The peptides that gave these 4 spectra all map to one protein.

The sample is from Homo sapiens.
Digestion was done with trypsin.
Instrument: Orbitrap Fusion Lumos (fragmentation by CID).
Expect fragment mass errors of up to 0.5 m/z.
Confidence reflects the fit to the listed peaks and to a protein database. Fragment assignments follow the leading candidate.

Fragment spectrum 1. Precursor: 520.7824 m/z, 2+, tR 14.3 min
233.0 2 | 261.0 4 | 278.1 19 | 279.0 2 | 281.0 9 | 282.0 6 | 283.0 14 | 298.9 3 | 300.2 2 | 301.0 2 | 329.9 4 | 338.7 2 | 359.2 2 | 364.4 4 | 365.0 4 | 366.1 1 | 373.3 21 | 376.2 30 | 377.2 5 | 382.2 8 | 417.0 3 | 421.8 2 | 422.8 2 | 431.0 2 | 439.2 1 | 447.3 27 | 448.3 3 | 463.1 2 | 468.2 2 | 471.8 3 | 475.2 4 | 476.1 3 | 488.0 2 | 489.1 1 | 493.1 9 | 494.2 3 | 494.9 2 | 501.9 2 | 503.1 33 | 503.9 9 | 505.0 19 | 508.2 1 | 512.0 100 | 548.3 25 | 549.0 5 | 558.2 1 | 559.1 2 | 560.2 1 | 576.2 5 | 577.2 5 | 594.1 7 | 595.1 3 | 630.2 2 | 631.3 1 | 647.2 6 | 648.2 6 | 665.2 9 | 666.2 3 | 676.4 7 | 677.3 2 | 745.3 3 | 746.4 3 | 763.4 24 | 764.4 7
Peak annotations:
376.2  y1+ +K[+229.1629]
447.3  y2+ +A
548.3  y3+ +T
676.4  y4+ +Q
763.4  y5+ +S
278.1  b2+ +YN
365.0  b3+ +S
493.1  b4+ +Q
594.1  b5+ +T
665.2  b6+ +A
745.3  y5-H2O+
373.3  y5-H2O++
261.0  b2-NH3+
475.2  b4-H2O+
576.2  b5-H2O+
647.2  b6-H2O+
648.2  b6-NH3+
512.0  p-H2O++
366.1  b3+ M+1
377.2  y1+ M+1
448.3  y2+ M+1
494.2  b4+ M+1
595.1  b5+ M+1
666.2  b6+ M+1
677.3  y4+ M+1
764.4  y5+ M+1
Candidates:
1. YNSQTAK[+229.1629] [99%]

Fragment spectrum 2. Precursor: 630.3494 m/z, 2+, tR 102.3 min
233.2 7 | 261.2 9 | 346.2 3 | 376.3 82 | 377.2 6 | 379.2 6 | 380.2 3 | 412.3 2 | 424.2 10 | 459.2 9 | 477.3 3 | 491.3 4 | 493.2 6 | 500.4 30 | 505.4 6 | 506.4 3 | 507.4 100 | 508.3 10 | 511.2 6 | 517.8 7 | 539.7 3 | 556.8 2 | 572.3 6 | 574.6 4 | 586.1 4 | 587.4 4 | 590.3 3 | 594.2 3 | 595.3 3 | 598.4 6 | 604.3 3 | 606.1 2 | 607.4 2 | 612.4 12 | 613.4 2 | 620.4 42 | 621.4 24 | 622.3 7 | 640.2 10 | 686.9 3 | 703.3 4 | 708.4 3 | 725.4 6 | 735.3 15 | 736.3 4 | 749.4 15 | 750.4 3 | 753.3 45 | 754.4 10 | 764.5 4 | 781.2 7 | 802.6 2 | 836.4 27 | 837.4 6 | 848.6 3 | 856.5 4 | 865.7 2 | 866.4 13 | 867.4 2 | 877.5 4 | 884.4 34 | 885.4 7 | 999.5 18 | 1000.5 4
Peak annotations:
376.3  y1+ +K[+229.1629]
507.4  y2+ +M
620.4  y3+ +L
749.4  y4+ +E
836.4  y5+ +S
999.5  y6+ +Y
500.4  y6++
556.8  y7++ +L
261.2  b2+ +FL
424.2  b3+ +Y
511.2  b4+ +S
640.2  b5+ +E
753.3  b6+ +L
884.4  b7+ +M
493.2  b4-H2O+
735.3  b6-H2O+
866.4  b7-H2O+
233.2  a2+
612.4  a5+
725.4  a6+
856.5  a7+
377.2  y1+ M+1
508.3  y2+ M+1
736.3  b6-H2O+ M+1
750.4  y4+ M+1
754.4  b6+ M+1
837.4  y5+ M+1
867.4  b7-H2O+ M+1
885.4  b7+ M+1
1000.5  y6+ M+1
Candidates:
1. FLYSELMK[+229.1629] [99%]

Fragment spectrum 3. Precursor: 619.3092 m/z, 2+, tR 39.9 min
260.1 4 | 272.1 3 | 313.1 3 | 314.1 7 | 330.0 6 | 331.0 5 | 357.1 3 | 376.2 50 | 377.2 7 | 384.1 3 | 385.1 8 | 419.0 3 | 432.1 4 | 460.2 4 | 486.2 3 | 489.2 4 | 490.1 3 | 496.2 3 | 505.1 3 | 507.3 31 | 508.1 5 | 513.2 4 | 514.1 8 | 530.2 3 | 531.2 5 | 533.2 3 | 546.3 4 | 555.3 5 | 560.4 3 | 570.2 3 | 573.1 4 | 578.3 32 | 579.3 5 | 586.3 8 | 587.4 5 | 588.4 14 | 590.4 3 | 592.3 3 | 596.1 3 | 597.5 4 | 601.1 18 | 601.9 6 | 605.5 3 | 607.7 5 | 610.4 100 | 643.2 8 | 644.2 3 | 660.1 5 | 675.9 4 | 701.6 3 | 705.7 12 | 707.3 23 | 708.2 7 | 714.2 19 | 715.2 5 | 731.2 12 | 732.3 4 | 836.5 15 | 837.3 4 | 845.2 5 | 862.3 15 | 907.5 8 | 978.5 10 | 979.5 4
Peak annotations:
376.2  y1+ +K[+229.1629]
507.3  y2+ +M
578.3  y3+ +A
707.3  y4+ +E
836.5  y5+ +E
907.5  y6+ +A
978.5  y7+ +A
260.1  b2+ +QM
531.2  b5+ +AAE
731.2  b7+ +EA
862.3  b8+ +M
313.1  b3-H2O+
314.1  b3-NH3+
384.1  b4-H2O+
385.1  b4-NH3+
513.2  b5-H2O+
514.1  b5-NH3+
643.2  b6-NH3+
714.2  b7-NH3+
845.2  b8-NH3+
610.4  p-H2O++
377.2  y1+ M+1
508.1  y2+ M+1
579.3  y3+ M+1
644.2  b6-NH3+ M+1
708.2  y4+ M+1
715.2  b7-NH3+ M+1
732.3  b7+ M+1
837.3  y5+ M+1
979.5  y7+ M+1
Candidates:
1. QMAAEEAMK[+229.1629] [99%]

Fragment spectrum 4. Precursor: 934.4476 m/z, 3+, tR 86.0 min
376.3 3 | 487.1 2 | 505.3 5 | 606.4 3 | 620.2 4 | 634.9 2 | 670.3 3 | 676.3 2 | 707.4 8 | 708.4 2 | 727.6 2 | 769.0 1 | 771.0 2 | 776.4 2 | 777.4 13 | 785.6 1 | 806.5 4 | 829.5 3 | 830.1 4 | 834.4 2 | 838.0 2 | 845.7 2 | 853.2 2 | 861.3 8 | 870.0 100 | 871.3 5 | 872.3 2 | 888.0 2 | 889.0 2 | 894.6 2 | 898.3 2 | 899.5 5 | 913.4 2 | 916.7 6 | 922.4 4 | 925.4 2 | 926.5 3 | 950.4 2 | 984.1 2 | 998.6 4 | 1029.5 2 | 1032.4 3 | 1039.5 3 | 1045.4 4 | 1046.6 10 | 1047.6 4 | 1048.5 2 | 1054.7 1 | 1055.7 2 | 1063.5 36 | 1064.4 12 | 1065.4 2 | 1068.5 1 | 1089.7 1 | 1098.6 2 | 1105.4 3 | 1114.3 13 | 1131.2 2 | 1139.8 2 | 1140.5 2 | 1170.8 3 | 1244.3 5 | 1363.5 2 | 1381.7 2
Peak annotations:
376.3  y1+ +K[+229.1629]
505.3  y2+ +E
606.4  y3+ +T
707.4  y4+ +T
806.5  y5+ +V
634.9  y9++
670.3  y10++ +A
727.6  y11++ +N
771.0  y12++ +S
870.0  y14++ +PT
926.5  y15++ +I
1114.3  y18++ +TC[+57.0215]N
1170.8  y19++ +L
1244.3  y20++ +F
676.3  b6+
950.4  b8+ +C[+57.0215]N
998.6  b18++
1045.4  b9-H2O+
1046.6  b9-NH3+
922.4  a8+
1063.5  b9+ or y17++
708.4  y4+ M+1
1047.6  b9-NH3+ M+1
Candidates:
1. NAEFLTC[+57.0215]NIPTSNASNNM[+15.9949]VTTEK[+229.1629] [99%]

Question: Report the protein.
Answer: Double-stranded RNA-specific adenosine deaminase (ADAR, P55265).

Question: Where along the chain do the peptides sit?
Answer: NAEFLTCNIPTSNASNNMVTTEK (386-408), QMAAEEAMK (670-678), FLYSELMK (922-929), YNSQTAK (930-936).

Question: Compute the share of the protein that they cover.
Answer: 47 of 1226 residues (4%).